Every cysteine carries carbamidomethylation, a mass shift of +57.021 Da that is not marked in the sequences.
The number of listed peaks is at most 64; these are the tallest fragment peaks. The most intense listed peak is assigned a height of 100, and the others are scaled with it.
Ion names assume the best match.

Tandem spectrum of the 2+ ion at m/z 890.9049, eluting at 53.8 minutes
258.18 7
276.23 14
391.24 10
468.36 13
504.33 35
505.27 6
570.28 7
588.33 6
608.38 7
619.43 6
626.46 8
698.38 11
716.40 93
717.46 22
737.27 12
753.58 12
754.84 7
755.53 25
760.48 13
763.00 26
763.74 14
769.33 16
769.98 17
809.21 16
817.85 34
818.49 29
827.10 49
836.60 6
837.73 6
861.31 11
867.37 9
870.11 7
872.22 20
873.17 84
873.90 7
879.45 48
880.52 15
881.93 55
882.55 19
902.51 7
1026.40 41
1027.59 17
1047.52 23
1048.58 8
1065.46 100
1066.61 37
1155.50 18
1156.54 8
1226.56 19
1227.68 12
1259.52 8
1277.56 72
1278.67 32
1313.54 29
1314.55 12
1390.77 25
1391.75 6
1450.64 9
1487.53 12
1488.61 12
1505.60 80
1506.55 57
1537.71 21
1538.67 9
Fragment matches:
mz,ion
276.23,y2+
391.24,y3+
504.33,y4+
619.43,y5+
716.40,y6+
879.45,y7+
1026.40,y8+
1155.50,y9+
1226.56,y10+
1313.54,y11+
1450.64,y12+
1537.71,y13+
769.33,y13++
827.10,y14++
468.36,b4+
626.46,b6+
902.51,b8+
1065.46,b9+
1277.56,b11+
1390.77,b12+
1505.60,b13+
753.58,b13++
258.18,y2-H2O+
698.38,y6-H2O+
760.48,y13-H2O++
608.38,b6-H2O+
737.27,b7-H2O+
1047.52,b9-H2O+
1259.52,b11-H2O+
1488.61,b13-NH3+
817.85,b14++ or y14-H2O++
881.93,prec-H2O++
505.27,y4+ isotope
717.46,y6+ isotope
880.52,y7+ isotope
1027.59,y8+ isotope
1066.61,b9+ isotope
1156.54,y9+ isotope
1227.68,y10+ isotope
1278.67,b11+ isotope
1314.55,y11+ isotope
1391.75,b12+ isotope
1506.55,b13+ isotope
1538.67,y13+ isotope
Suggested sequence: KDSHSAEFYPDIDEK
Match confidence: 99%
Calculated monoisotopic mass: 1779.7952 Da
Precursor error: +0.0 ppm
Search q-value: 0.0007
Precursor neutral mass: 1779.795 Da

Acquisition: Sample source (organism): Saccharomyces cerevisiae. The protease here was trypsin. The instrument was LTQ Orbitrap. Fragment m/z values are accurate only to about 0.5.